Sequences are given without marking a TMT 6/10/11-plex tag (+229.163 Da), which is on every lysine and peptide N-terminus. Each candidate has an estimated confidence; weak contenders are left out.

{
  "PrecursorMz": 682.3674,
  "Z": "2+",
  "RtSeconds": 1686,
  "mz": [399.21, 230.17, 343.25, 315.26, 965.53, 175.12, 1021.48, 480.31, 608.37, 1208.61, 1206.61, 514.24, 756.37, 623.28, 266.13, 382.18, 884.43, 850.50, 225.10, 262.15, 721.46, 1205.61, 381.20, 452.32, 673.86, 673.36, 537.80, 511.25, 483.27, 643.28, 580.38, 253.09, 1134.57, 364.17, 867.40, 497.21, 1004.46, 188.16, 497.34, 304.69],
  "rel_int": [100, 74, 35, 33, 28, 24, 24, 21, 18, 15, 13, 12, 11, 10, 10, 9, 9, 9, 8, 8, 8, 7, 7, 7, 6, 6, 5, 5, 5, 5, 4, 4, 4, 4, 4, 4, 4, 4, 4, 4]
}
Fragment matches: 175.12 (y1), 262.15 (y2), 399.21 (y3), 514.24 (y4), 643.28 (y5), 756.37 (y6), 884.43 (y7), 1021.48 (y8), 511.25 (y8^2), 343.25 (b1), 480.31 (b2), 608.37 (b3), 721.46 (b4), 850.50 (b5), 965.53 (b6), 483.27 (b6^2), 381.20 (y3-H2O), 382.18 (y3-NH3), 497.21 (y4-NH3), 867.40 (y7-NH3), 1004.46 (y8-NH3), 315.26 (a1), 452.32 (a2), 580.38 (a3), 673.36 (precursor-H2O^2), 673.86 (precursor-NH3^2), 225.10 (int(HS)), 253.09 (int(DH)), 266.13 (int(HQ)), 230.17 (tag ion)
Possible peptides:
* IHQLEDHSR 99%
Calculated mass: 1362.7207 Da
Mass error: -0.3 ppm
Share of listed intensity explained: 88%
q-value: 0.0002
Protein: Titin (sls, Q9I7U4)
Neutral mass: 1362.720 Da

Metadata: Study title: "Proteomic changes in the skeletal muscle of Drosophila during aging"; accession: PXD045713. The sample material stems from Drosophila melanogaster. Recorded for this sample: run type: fraction series; strain: w1118; material: thorax (skeletal muscle), male; mixed conditions: age 1 week and 8 weeks; fraction: 14. Peptides were generated by digestion with trypsin. Instrument: Orbitrap Fusion; fragmentation: HCD.